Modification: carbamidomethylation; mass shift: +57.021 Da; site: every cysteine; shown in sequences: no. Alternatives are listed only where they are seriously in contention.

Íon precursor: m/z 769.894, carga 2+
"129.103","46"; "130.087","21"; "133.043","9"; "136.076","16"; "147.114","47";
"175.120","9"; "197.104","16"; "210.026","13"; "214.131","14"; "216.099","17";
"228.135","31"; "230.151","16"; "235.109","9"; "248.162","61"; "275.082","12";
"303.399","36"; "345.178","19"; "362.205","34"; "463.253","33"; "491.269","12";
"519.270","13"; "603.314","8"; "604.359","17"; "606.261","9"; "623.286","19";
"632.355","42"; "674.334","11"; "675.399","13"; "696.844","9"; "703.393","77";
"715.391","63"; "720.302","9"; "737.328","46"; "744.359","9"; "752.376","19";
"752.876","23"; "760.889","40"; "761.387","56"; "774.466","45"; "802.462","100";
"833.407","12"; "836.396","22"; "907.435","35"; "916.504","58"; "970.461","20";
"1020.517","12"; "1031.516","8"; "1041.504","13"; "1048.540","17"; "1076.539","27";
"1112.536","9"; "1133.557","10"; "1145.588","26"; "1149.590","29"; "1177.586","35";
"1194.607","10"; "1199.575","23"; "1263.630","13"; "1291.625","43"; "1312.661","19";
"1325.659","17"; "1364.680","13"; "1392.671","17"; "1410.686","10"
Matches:
#1 GRGTFLAVNCTNTK 0.99
Mods: only the fixed ones
Molecular formula: C64H107N21O21S
Calculated mass: 1537.7671 Da
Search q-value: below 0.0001
Species: Drosophila melanogaster
Peak annotations: 147.114 y1 | 248.162 y2 | 362.205 y3 | 463.253 y4 | 623.286 y5 | 737.328 y6 | 836.396 y7 | 907.435 y8 | 1020.517 y9 | 1325.659 y12 | 214.131 b2 | 519.270 b5 | 632.355 b6 | 703.393 b7 | 802.462 b8 | 916.504 b9 | 1076.539 b10 | 1177.586 b11 | 1291.625 b12 | 1392.671 b13 | 696.844 b13++ | 129.103 y1-H2O | 130.087 y1-NH3 | 230.151 y2-H2O | 345.178 y3-NH3 | 606.261 y5-NH3 | 720.302 y6-NH3 | 197.104 b2-NH3 | 604.359 a6 | 675.399 a7 | 774.466 a8 | 1048.540 a10 | 1149.590 a11 | 1263.630 a12 | 1364.680 a13 | 760.889 prec-H2O++ | 761.387 prec-NH3++ | 216.099 int TN | 275.082 int NC | 133.043 C(cam) immonium
Probably mixed in: VQISAAHTEAEIDR (2+), giving 175.120 y1 | 228.135 b2 | 603.314 y5 | 833.407 y7 | 970.461 y8 | 1041.504 y9 | 1112.536 y10 | 1199.575 y11 | 1312.661 y12

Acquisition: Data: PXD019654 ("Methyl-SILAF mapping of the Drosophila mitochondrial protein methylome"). In terms of species, the sample is from Drosophila melanogaster. Protease for the digest: trypsin. Fragmentation: HCD.